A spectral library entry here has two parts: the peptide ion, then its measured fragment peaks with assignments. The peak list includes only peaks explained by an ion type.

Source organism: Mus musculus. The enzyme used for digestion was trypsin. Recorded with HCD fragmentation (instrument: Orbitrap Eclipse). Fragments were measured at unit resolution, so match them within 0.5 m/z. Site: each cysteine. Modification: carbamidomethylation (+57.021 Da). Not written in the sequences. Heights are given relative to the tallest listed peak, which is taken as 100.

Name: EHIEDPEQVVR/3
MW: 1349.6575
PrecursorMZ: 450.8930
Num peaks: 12
249.13 27 b(2)-H2O
267.10 24 b(2)
274.19 25 y(2)
364.28 12 y(6)^2+
373.40 51 y(3)
380.18 19 b(3)
483.38 11 y(4)-H2O
491.19 7 b(4)-H2O
501.35 100 y(4)
509.30 12 b(4)
630.39 13 y(5)
850.42 8 b(7)
P(correct): 99%

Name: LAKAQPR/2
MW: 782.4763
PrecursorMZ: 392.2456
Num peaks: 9
175.29 23 y(1)
185.20 12 b(2)
272.13 9 y(2)
366.29 15 b(4)-H2O
383.61 100 precursor-H2O^2+
471.29 8 y(4)
599.30 8 y(5)
609.44 35 b(6)
610.61 7 b(6) isotope
P(correct): 98%